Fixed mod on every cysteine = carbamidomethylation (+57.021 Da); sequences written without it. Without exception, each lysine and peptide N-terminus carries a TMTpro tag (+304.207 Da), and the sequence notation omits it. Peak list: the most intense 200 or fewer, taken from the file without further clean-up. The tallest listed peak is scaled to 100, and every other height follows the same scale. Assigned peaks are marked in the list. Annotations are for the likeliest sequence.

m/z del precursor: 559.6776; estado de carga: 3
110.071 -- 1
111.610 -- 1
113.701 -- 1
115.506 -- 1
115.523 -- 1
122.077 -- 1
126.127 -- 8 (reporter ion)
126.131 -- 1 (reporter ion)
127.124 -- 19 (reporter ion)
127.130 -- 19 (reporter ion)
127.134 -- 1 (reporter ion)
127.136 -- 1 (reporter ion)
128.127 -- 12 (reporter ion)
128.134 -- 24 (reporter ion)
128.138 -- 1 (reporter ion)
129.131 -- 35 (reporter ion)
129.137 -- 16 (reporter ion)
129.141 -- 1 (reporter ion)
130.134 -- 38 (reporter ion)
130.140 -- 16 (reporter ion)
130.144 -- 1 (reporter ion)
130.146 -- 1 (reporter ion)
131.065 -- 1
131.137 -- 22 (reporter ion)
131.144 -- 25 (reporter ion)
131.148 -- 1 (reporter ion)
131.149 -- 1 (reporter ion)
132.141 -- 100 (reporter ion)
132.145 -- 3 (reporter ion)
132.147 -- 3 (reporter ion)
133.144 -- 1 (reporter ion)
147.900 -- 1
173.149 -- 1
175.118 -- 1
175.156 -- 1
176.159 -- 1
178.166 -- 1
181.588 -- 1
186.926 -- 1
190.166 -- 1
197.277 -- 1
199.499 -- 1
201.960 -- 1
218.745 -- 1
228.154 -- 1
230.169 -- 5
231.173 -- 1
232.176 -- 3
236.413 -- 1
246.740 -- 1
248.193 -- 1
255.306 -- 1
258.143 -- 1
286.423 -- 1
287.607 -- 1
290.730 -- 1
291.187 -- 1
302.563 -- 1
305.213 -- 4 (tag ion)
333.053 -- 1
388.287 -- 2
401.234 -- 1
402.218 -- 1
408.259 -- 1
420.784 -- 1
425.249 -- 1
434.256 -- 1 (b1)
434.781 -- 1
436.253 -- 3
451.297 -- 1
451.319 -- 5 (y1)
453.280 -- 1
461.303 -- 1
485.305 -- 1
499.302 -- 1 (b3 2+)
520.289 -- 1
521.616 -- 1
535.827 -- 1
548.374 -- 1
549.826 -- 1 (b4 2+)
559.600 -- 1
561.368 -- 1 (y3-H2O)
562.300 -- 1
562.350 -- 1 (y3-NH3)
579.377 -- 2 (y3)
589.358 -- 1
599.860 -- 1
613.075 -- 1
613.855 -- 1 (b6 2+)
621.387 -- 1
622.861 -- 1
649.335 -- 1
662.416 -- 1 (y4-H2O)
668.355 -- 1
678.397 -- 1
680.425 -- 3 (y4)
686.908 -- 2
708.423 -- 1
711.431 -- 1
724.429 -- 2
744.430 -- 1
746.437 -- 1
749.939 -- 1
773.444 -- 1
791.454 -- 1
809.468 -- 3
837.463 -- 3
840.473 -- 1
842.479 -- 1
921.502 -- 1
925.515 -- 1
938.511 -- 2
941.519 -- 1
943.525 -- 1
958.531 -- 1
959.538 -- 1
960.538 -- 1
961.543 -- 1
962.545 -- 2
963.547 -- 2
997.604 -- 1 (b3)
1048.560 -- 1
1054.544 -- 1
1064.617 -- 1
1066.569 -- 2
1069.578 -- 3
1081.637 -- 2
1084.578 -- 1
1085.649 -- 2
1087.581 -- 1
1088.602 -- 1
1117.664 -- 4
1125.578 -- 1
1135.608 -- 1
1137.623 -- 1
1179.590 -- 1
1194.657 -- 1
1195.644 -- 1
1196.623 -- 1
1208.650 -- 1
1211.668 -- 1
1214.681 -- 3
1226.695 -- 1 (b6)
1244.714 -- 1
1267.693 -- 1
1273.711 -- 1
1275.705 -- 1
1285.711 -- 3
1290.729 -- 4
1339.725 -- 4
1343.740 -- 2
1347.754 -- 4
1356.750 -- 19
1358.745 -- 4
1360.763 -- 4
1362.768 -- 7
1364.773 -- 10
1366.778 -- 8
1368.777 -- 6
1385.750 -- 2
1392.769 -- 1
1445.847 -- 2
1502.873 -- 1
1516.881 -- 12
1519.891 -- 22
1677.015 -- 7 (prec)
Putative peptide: EKMTAGK
Certainty: 0.80
Precursor neutral mass: 1676.011 Da

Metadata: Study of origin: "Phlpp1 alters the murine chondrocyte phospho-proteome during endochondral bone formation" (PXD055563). The sample was sourced from Mus musculus. Conditions of this sample: material: chondrocytes; extract: total protein (unenriched); fraction: 03. The enzyme used for digestion was trypsin. Analysis was carried out on Orbitrap Fusion Lumos.